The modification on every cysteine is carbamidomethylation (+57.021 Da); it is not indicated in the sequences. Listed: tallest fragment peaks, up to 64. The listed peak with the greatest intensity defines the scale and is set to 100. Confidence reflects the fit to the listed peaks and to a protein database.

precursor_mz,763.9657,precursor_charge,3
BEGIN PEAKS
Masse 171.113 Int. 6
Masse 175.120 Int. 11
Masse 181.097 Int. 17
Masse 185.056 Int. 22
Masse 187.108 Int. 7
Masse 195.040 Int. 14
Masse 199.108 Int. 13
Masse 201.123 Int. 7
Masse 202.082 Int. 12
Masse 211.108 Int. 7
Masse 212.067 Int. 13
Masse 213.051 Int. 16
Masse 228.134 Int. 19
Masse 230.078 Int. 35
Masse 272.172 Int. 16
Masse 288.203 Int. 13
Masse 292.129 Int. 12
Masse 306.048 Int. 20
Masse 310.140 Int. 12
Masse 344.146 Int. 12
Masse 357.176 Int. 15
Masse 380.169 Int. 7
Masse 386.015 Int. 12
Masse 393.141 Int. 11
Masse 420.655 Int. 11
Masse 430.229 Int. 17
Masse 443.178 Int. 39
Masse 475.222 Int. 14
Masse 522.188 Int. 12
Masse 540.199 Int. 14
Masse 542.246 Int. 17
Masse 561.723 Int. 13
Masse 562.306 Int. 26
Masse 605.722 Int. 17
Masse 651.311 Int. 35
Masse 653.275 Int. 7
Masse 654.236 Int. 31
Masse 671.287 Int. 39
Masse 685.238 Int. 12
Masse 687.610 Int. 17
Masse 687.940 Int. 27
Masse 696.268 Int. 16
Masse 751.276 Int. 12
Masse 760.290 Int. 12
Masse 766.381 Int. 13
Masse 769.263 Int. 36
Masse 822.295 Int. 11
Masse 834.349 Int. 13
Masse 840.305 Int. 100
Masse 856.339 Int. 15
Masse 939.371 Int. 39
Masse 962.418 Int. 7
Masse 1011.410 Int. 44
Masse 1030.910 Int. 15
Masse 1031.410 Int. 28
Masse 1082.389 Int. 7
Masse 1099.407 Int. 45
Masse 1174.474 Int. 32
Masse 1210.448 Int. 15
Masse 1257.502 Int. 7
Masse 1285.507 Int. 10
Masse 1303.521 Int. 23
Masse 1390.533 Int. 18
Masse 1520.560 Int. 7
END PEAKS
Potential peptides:
#1 DNPTEDVEYQCVADNCHSH [99%]
Modifications: only the fixed ones | Formula: C91H132N28O38S2 | Calculated monoisotopic mass: 2288.8699 Da | Precursor mass error: +2.4 ppm | Intensity explained: 59% | Source protein: Platelet endothelial cell adhesion molecule (PECAM1, P16284) | Residues: 466-484
Peak labels: internal-VA (171.11); internal-PT-H2O (181.10); internal-PT (199.11); a2 (202.08); b2-H2O (212.07); b2-NH3 (213.05); b2 (230.08); internal-YQ (292.13); internal-EDV (344.15); y3 (380.17); y7++ (420.66); internal-PTED (443.18); y4-H2O (522.19); y4 (540.20); internal-PTEDV (542.25); y10-NH3++ (605.72); y5 (654.24); internal-PTEDVE (671.29); y17+++ (687.61); y17+++ isotope (687.94); y12-H2O++ (751.28); y12++ (760.29); y6 (769.26); y7-H2O (822.30); y7 (840.31); y8 (939.37); y17++ (1030.91); y17++ isotope (1031.41); y9-NH3 (1082.39); y9 (1099.41); y10-NH3 (1210.45); y11 (1390.53)

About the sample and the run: Origin (species): Homo sapiens. Sample conditions: material: peripheral blood mononuclear cell nuclear extract; treatment: none (nuclear proteome); extract: nuclear extract, FASP digest; method: label-free, SAX fractionation; fraction: SAX pH 3. The experiment used HCD for fragmentation.